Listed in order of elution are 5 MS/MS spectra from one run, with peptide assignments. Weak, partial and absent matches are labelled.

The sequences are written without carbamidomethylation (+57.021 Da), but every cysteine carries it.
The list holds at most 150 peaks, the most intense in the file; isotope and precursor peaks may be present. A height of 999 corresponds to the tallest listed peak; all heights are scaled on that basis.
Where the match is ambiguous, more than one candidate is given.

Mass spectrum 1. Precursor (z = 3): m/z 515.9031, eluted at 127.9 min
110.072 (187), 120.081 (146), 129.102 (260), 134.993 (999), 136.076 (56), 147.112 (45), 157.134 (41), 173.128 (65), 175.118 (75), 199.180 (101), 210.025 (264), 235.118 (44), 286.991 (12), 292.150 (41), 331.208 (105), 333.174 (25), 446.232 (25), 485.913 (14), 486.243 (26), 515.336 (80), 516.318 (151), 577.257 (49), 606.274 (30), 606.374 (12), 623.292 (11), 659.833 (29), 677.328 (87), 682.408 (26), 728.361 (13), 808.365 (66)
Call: VAASGGYMMACIGEK picked at isotope +1
Posterior probability: 90%
Next best: -
Share of listed intensity explained: 18%
Protein match: Inner membrane peptidase (sohB, Q88G04)
Peak annotations: 129.102 (y1-18); 136.076 (Y immonium); 147.112 (y1); 333.174 (y3); 677.328 (y6); 808.365 (y7)

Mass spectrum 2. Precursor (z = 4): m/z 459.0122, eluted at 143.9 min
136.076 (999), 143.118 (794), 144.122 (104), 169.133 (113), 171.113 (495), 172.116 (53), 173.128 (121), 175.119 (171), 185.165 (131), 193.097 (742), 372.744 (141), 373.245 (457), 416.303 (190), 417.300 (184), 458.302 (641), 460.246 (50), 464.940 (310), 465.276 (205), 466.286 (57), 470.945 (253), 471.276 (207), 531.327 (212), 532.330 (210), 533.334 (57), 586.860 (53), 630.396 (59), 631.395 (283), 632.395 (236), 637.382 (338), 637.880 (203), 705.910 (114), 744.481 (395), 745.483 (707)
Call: GYSIHTLQTTVLSVRR picked at isotope +2
Posterior probability: 90%
Next best: -
Share of listed intensity explained: 40%
Protein match: NAD-specific glutamate dehydrogenase (gdhB, Q88L55)
Peak annotations: 136.076 (Y immonium); 175.119 (y1); 193.097 (a2); 466.286 (y8^2); 470.945 (y12^3); 471.276 (y12^3 13C); 586.860 (y10^2); 630.396 (y5); 631.395 (y5 13C); 632.395 (y5 13C2); 637.382 (y11^2); 637.880 (y11^2 13C); 705.910 (y12^2)

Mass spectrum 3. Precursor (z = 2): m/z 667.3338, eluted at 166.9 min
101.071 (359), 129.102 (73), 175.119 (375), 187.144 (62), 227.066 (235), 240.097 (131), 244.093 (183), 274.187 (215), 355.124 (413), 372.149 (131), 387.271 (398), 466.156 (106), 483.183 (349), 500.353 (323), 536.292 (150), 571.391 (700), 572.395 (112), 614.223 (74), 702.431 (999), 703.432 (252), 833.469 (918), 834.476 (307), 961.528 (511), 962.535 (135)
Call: EDQQMMALLVR
Posterior probability: 99%
Next best: -
Error: +0.0 ppm
Share of listed intensity explained: 93%
Protein match: Exopolyphosphatase (ppx, Q88CG5)
Peak annotations: 101.071 (Q immonium); 175.119 (y1); 227.066 (b2-18); 244.093 (internal-DQ); 274.187 (y2); 355.124 (b3-18); 372.149 (internal-DQQ); 387.271 (y3); 483.183 (b4-18); 500.353 (y4); 571.391 (y5); 572.395 (y5 13C); 614.223 (b5-18); 702.431 (y6); 703.432 (y6 13C); 833.469 (y7); 834.476 (y7 13C); 961.528 (y8); 962.535 (y8 13C)

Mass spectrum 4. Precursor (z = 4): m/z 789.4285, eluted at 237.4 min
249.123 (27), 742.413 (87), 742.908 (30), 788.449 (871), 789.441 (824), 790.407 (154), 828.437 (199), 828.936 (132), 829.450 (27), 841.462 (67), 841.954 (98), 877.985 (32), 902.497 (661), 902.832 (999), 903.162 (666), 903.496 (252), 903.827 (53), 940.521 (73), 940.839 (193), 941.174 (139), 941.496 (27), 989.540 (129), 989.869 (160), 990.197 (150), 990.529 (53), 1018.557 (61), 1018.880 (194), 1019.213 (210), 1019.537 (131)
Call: VSFNPAVDRLWLVGDLVNRGPESLETLR picked at isotope +2
Posterior probability: 90%
Next best: -
Share of listed intensity explained: 56%
Protein match: Bis(5'-nucleosyl)-tetraphosphatase, symmetrical (apaH, Q88QT8)
Peak annotations: 742.413 (y13^2); 828.437 (y15^2); 828.936 (y15^2 13C); 841.462 (b23^3); 877.985 (y16^2); 902.497 (y24^3); 902.832 (y24^3 13C); 903.162 (y24^3 13C2); 903.496 (y24^3 13C3); 940.521 (y25^3); 941.496 (b17^2); 989.540 (y26^3); 989.869 (y26^3 13C); 990.197 (y26^3 13C2); 990.529 (y26^3 13C3); 1018.557 (y27^3)

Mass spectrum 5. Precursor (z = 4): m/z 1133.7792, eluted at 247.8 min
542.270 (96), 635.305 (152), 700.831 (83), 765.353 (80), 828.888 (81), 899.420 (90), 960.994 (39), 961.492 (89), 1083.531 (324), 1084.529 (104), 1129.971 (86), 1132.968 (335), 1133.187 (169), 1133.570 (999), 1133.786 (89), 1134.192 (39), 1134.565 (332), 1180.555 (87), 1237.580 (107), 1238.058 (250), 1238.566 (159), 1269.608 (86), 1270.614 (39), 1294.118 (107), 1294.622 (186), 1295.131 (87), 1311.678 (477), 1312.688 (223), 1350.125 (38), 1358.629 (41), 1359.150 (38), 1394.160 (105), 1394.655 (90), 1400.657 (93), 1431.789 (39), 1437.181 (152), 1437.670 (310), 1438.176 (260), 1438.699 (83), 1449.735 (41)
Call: GRHFSAGADLAWMQQSAQLDFN(+0.98)TNLDDAHELGELMYALHR picked at isotope +2
Posterior probability: 40%
Next best: GRHFSAGADLAWMQQSAQLDFNTN(+0.98)LDDAHELGELMYALHR picked at isotope +2 35%; GRHFSAGADLAWMQQSAQ(+0.98)LDFNTNLDDAHELGELMYALHR picked at isotope +2 10%
Peak annotations, taking the likeliest candidate: 542.270 (b11^2); 635.305 (b12^2); 700.831 (b13^2); 828.888 (b15^2); 899.420 (b9); 1083.531 (b11); 1084.529 (b11 13C); 1180.555 (y20^2); 1238.058 (y21^2); 1238.566 (y21^2 13C); 1269.608 (b12); 1270.614 (b12 13C); 1294.622 (y22^2); 1295.131 (y22^2 13C); 1350.125 (y23-17^2); 1358.629 (y23^2); 1394.160 (y24^2); 1394.655 (y24^2 13C); 1400.657 (b13); 1437.670 (y25^2); 1438.176 (y25^2 13C)

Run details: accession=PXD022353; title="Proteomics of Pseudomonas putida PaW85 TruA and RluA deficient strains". Species: Pseudomonas putida KT2440. The sample: strain: PaW85 (KT2440 isogenic); material: whole cells; genotype: truA deletion; medium: M9 glucose + casamino acids; time: mid-log phase. Protease: trypsin. Instrument of acquisition: LTQ Orbitrap XL.